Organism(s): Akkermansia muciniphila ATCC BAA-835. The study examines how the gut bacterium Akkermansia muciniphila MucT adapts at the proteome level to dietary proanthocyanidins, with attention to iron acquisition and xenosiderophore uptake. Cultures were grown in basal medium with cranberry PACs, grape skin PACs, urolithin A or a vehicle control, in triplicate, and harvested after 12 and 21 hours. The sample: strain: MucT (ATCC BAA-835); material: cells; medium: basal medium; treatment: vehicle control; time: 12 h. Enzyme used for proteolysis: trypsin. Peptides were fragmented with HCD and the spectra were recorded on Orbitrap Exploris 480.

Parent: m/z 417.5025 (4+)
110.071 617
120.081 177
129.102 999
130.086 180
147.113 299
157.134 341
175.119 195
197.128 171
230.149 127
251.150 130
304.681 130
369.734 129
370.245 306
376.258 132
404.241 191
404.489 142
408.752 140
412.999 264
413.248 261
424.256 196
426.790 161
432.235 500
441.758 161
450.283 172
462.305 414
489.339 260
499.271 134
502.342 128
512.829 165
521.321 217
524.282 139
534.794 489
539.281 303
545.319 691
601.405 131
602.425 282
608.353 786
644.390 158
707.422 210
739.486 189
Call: QIKADSTALHLLTKK
Confidence: near certain, 99%
Formula: C74H131N21O22
Error: +1.9 ppm
Bond coverage: 9 of 14
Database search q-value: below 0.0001
Source protein: site-specific DNA-methyltransferase (adenine-specific) (Amuc_1915, B2UNL2)
Position in protein: 743-757
Labelled peaks:
110.071 617 immonium H
120.081 177 n/a
129.102 999 y1-H2O
130.086 180 y1-NH3
147.113 299 y1
157.134 341 n/a
175.119 195 n/a
197.128 171 n/a
230.149 127 n/a
251.150 130 n/a
304.681 130 n/a
369.734 129 n/a
370.245 306 b3
376.258 132 y3
404.241 191 n/a
404.489 142 n/a
408.752 140 n/a
412.999 264 precursor-H2O^4+
413.248 261 precursor-NH3^4+
424.256 196 b4-NH3
426.790 161 y7^2+
432.235 500 n/a
441.758 161 n/a
450.283 172 n/a
462.305 414 y8^2+
489.339 260 y4
499.271 134 n/a
502.342 128 n/a
512.829 165 y9^2+
521.321 217 n/a
524.282 139 b10-H2O^2+
534.794 489 n/a
539.281 303 b5-NH3
545.319 691 n/a
601.405 131 n/a
602.425 282 y5
608.353 786 n/a
644.390 158 n/a
707.422 210 n/a
739.486 189 y6
Probable second peptide in the scan: RQFLVSAFKR (3+), giving y1 175.119, b3 432.235, y3 450.283, y4 521.321, b4 545.319, y5 608.353, b5 644.390, y6 707.422